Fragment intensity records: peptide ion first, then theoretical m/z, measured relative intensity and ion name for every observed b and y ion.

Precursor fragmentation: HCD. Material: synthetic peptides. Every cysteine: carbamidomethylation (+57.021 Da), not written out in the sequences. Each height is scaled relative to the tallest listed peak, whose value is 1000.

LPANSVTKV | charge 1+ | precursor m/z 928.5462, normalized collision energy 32
211.144 → 277 <b2>
246.181 → 365 <y2>
347.229 → 685 <y3>
396.224 → 476 <b4>
483.256 → 827 <b5>
533.329 → 545 <y5>
582.325 → 943 <b6>
647.372 → 857 <y6>
683.372 → 546 <b7>
718.409 → 334 <y7>
811.467 → 1000 <b8>
815.462 → 918 <y8>

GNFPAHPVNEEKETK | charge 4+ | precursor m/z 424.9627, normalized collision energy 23
147.113 → 11 <y1>
172.072 → 168 <b2>
248.160 → 70 <y2>
253.153 → 2 <y4^2>
317.674 → 30 <y5^2>
319.140 → 29 <b3>
358.521 → 41 <y9^3>
377.203 → 8 <y3>
382.195 → 53 <y6^2>
404.207 → 55 <y10^3>
410.709 → 13 <b8^2>
427.886 → 234 <y11^3>
439.217 → 13 <y7^2>
460.237 → 1000 <y12^3>
488.751 → 3 <y8^2>
505.298 → 7 <y4>
509.260 → 714 <y13^3>
537.277 → 234 <y9^2>
605.807 → 66 <y10^2>
634.341 → 8 <y5>
641.325 → 65 <y11^2>
689.852 → 85 <y12^2>
763.383 → 7 <y6>
763.386 → 7 <y13^2>
877.426 → 24 <y7>
976.495 → 2 <y8>
1073.547 → 12 <y9>

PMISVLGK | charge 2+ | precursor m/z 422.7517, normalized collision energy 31
147.113 → 166 <y1>
204.134 → 523 <y2>
229.101 → 653 <b2>
317.218 → 519 <y3>
342.185 → 133 <b3>
416.287 → 139 <y4>
429.217 → 94 <b4>
503.319 → 493 <y5>
528.285 → 49 <b5>
616.403 → 1000 <y6>
747.443 → 790 <y7>

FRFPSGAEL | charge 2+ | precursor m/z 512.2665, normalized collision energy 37
132.102 → 698 <y1>
261.145 → 37 <y2>
274.653 → 14 <b4^2>
304.177 → 116 <b2>
318.169 → 9 <b5^2>
382.198 → 9 <b7^2>
451.245 → 403 <b3>
548.298 → 8 <b4>
573.288 → 41 <y6>
635.330 → 133 <b5>
692.352 → 1000 <b6>
763.389 → 606 <b7>
892.431 → 427 <b8>

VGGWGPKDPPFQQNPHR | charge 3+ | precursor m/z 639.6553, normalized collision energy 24
157.097 → 56 <b2>
175.119 → 188 <y1>
214.119 → 42 <b3>
326.170 → 69 <y5^2>
390.199 → 58 <y6^2>
400.198 → 87 <b4>
409.231 → 271 <y3>
447.727 → 97 <b9^2>
457.219 → 83 <b5>
496.253 → 107 <b10^2>
512.260 → 57 <y8^2>
523.274 → 197 <y4>
560.786 → 1000 <y9^2>
569.788 → 54 <b11^2>
618.299 → 354 <y10^2>
651.332 → 307 <y5>
682.347 → 49 <y11^2>
697.846 → 60 <b13^2>
730.873 → 454 <y12^2>
754.868 → 79 <b14^2>
759.384 → 335 <y13^2>
779.391 → 272 <y6>
797.394 → 541 <b8>
803.394 → 213 <b15^2>
852.424 → 919 <y14^2>
871.924 → 57 <b16^2>
880.934 → 83 <y15^2>
894.447 → 131 <b9>
909.445 → 249 <y16^2>
926.459 → 106 <y7>
1138.568 → 57 <b11>

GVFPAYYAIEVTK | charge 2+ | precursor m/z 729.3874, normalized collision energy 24
147.113 → 9 <y1>
157.097 → 37 <b2>
248.160 → 18 <y2>
304.166 → 94 <b3>
347.229 → 10 <y3>
401.218 → 15 <b4>
472.255 → 13 <b5>
476.271 → 25 <y4>
493.763 → 2 <y8^2>
577.808 → 1000 <y10^2>
589.356 → 21 <y5>
635.319 → 25 <b6>
651.342 → 635 <y11^2>
660.393 → 54 <y6>
798.382 → 9 <b7>
823.456 → 95 <y7>
869.419 → 5 <b8>
982.503 → 6 <b9>
986.519 → 115 <y8>
1057.556 → 76 <y9>
1111.546 → 4 <b10>
1154.609 → 470 <y10>
1210.614 → 2 <b11>
1301.678 → 33 <y11>
1311.662 → 2 <b12>

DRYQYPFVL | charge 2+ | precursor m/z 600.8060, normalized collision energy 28
132.102 → 133 <y1>
231.170 → 153 <y2>
363.664 → 62 <b5^2>
412.190 → 247 <b6^2>
475.292 → 67 <y4>
485.725 → 76 <b7^2>
535.259 → 40 <b8^2>
563.257 → 99 <b4>
638.355 → 20 <y5>
726.321 → 564 <b5>
970.442 → 1000 <b7>
1069.510 → 201 <b8>

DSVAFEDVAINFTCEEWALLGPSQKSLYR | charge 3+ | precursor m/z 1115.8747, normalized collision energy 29
175.119 → 154 <y1>
203.066 → 160 <b2>
302.135 → 791 <b3>
338.182 → 101 <y2>
373.172 → 782 <b4>
518.283 → 91 <y9^2>
520.240 → 204 <b5>
538.298 → 158 <y4>
574.825 → 66 <y10^2>
649.283 → 102 <b6>
666.393 → 57 <y5>
759.925 → 41 <y13^2>
764.310 → 212 <b7>
794.452 → 43 <y6>
863.378 → 139 <b8>
934.415 → 168 <b9>
968.983 → 71 <y16^2>
978.537 → 330 <y8>
1019.507 → 232 <y17^2>
1035.558 → 1000 <y9>
1047.499 → 82 <b10>
1093.041 → 212 <y18^2>
1148.642 → 328 <y10>
1150.062 → 665 <y19^2>
1206.604 → 437 <y20^2>
1242.123 → 556 <y21^2>
1261.726 → 279 <y11>
1291.657 → 186 <y22^2>
1332.763 → 207 <y12>
1349.171 → 224 <y23^2>
1413.692 → 239 <y24^2>
1487.226 → 142 <y25^2>
1518.843 → 109 <y13>
1647.885 → 64 <y14>

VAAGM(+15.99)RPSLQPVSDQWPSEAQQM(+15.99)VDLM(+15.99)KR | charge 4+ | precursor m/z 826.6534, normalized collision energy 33
171.113 → 587 <b2>
175.119 → 272 <y1>
242.150 → 150 <b3>
299.171 → 49 <b4>
303.214 → 86 <y2>
393.700 → 62 <b8^2>
394.199 → 55 <y9^3>
450.242 → 125 <b9^2>
450.249 → 125 <y3>
514.271 → 305 <b10^2>
522.253 → 102 <y13^3>
562.798 → 137 <b11^2>
563.333 → 254 <y4>
602.308 → 97 <b6>
612.332 → 46 <b12^2>
626.313 → 93 <y10^2>
678.360 → 196 <y5>
690.834 → 81 <y11^2>
734.350 → 115 <y12^2>
759.693 → 71 <y19^3>
777.429 → 153 <y6>
782.877 → 1000 <y13^2>
786.393 → 174 <b8>
875.916 → 186 <y14^2>
899.477 → 331 <b9>
924.464 → 149 <y7>
939.945 → 51 <y15^2>
997.459 → 59 <y16^2>
1027.535 → 717 <b10>
1040.975 → 136 <y17^2>
1052.523 → 100 <y8>
1139.036 → 124 <y19^2>
1180.581 → 65 <y9>
1223.656 → 55 <b12>
1310.688 → 52 <b13>
1564.746 → 159 <y13>

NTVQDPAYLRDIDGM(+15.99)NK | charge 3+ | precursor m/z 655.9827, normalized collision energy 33
147.113 → 109 <y1>
216.098 → 441 <b2>
261.156 → 162 <y2>
315.166 → 101 <b3>
408.191 → 9 <y3>
443.225 → 10 <b4>
465.213 → 234 <y4>
539.271 → 27 <y9^2>
580.240 → 34 <y5>
620.803 → 65 <y10^2>
637.312 → 20 <b11^2>
693.324 → 33 <y6>
704.848 → 1000 <y12^2>
762.362 → 177 <y13^2>
808.351 → 24 <y7>
826.391 → 190 <y14^2>
875.925 → 123 <y15^2>
926.449 → 9 <y16^2>
964.452 → 25 <y8>
1002.489 → 19 <b9>
1077.536 → 25 <y9>
1240.599 → 13 <y10>
1311.636 → 20 <y11>
1408.689 → 42 <y12>
1523.716 → 19 <y13>

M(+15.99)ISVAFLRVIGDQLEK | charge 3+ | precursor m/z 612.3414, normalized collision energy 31
147.113 → 94 <y1>
261.127 → 132 <b2>
276.155 → 70 <y2>
348.159 → 49 <b3>
389.239 → 28 <y3>
447.227 → 3 <b4>
467.763 → 4 <b8^2>
517.297 → 82 <b9^2>
517.298 → 82 <y4>
529.304 → 20 <y9^2>
573.839 → 3 <b10^2>
585.846 → 51 <y10^2>
632.325 → 8 <y5>
659.380 → 134 <y11^2>
689.346 → 60 <y6>
694.898 → 282 <y12^2>
723.892 → 2 <b13^2>
744.433 → 193 <y13^2>
780.434 → 5 <b14^2>
787.949 → 1000 <y14^2>
802.430 → 26 <y7>
844.491 → 87 <y15^2>
901.499 → 17 <y8>
1033.586 → 3 <b9>
1057.600 → 5 <y9>
1170.684 → 5 <y10>
1317.753 → 4 <y11>
1318.719 → 3 <b12>
1388.790 → 5 <y12>
1446.777 → 5 <b13>